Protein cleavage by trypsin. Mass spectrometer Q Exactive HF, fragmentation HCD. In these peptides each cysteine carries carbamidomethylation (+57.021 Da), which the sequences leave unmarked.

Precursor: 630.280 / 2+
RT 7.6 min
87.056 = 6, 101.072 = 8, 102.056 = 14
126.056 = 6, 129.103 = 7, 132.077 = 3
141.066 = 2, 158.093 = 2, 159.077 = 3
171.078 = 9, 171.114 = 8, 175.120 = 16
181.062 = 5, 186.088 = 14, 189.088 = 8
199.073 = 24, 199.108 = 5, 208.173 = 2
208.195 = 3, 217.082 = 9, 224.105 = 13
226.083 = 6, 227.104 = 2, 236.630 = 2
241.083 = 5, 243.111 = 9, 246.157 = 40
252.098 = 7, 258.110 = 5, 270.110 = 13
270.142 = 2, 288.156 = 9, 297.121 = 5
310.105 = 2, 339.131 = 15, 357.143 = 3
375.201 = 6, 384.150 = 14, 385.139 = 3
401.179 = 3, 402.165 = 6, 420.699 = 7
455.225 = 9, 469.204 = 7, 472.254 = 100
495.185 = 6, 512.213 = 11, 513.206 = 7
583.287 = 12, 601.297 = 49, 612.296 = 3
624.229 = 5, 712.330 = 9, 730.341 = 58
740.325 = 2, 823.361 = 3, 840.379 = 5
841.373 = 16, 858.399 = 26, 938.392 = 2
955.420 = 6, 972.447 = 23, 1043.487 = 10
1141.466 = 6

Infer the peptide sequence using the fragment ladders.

Converting the precursor at m/z 630.280 (2+) to neutral mass gives 1258.545 Da.

Starting from water plus a proton (19.018), the y series reads from the C-terminus:
y1 175.120: +156.102 = R
y2 246.157: +71.037 = A
y3 375.201: +129.044 = E
y4 472.254: +97.053 = P
y5 601.297: +129.043 = E
y6 730.341: +129.044 = E
y7 858.399: +128.058 = Q
y8 972.447: +114.048 = N
y9 1043.487: +71.040 = A
Gap from the last y ion to MH+: 216.07 = perhaps D + T, or E + S (order unknown)

b series, reading in from the N-terminus, initial value a proton (1.007):
b2 217.082: +216.075 = perhaps D + T, or E + S (order unknown)
b4 402.165: +185.083 = perhaps A + N, or G + Q (order unknown)

That gives (216.075 Da)ANQEEPEAR; these steps do not settle the rest.

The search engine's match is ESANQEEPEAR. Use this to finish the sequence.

ES accounts for the 216.075 gap (calc. 216.075).
The whole peptide comes to 1258.543 Da, against 1258.545 measured.

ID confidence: 99%
Peak assignments:
- y1, 175.120
- y2, 246.157
- y3, 375.201
- y4, 472.254
- y5, 601.297
- y6, 730.341
- y7, 858.399
- y8, 972.447
- y9, 1043.487
- b2, 217.082
- b4, 402.165
- y1-NH3, 158.093
- y4-NH3, 455.225
- y5-H2O, 583.287
- y6-H2O, 712.330
- y7-NH3, 841.373
- y7-H2O 2+, 420.699
- y8-NH3, 955.420
- b2-H2O, 199.073
- b3-H2O, 270.110
- b4-H2O, 384.150
- b4-NH3, 385.139
- b5-H2O, 512.213
- a1, 102.056
- a2, 189.088
- SA-H2O internal, 141.066
- SA internal, 159.077
- AN internal, 186.088
- EP-CO internal, 199.108
- EP internal, 227.104
- NQ internal, 243.111
- QE internal, 258.110
- SANQ internal, 401.179
- immonium N, 87.056
- immonium Q, 101.072